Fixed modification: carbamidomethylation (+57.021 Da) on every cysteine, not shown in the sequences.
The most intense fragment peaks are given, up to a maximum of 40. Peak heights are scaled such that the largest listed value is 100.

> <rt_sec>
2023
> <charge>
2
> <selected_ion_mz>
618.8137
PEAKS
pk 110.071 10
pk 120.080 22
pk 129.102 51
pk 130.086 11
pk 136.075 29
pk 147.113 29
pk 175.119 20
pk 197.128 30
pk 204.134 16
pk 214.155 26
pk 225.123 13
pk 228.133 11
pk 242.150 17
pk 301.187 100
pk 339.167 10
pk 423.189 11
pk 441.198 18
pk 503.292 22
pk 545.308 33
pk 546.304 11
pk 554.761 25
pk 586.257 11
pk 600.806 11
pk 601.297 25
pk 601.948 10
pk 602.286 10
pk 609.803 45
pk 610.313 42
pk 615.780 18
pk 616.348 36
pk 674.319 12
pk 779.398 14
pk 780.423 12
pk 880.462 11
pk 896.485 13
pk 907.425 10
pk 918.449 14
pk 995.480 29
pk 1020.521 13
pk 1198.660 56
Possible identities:
1. QLDTYAPFPGK - 99%
PTMs: none
Formula: C58H85N13O17
Explained intensity: 51%
Bonds covered: 7 of 10
Protein: Nuclear pore complex protein Nup205 (NUP205, Q92621)
Location: 829-839
Protein's organism: Homo sapiens
Neutral mass: 1235.613 Da
Interpreted peaks: y1 (147.113) | y2 (204.134) | y3 (301.187) | y5 (545.308) | y6 (616.348) | y8 (880.462) | y9 (995.480) | b2 (242.150) | y1-H2O (129.102) | y1-NH3 (130.086) | b2-NH3 (225.123) | b3-H2O (339.167) | b4-NH3 (441.198) | b6-H2O (674.319) | a2 (214.155) | Imm-F (120.080) | Imm-Y (136.075)

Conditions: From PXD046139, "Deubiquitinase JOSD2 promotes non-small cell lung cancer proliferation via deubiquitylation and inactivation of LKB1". Biological source: Homo sapiens. Conditions of this sample: material: cell lysate affinity pull-down. Peptides were generated by digestion with trypsin. Instrument and fragmentation method: Q Exactive Plus, HCD.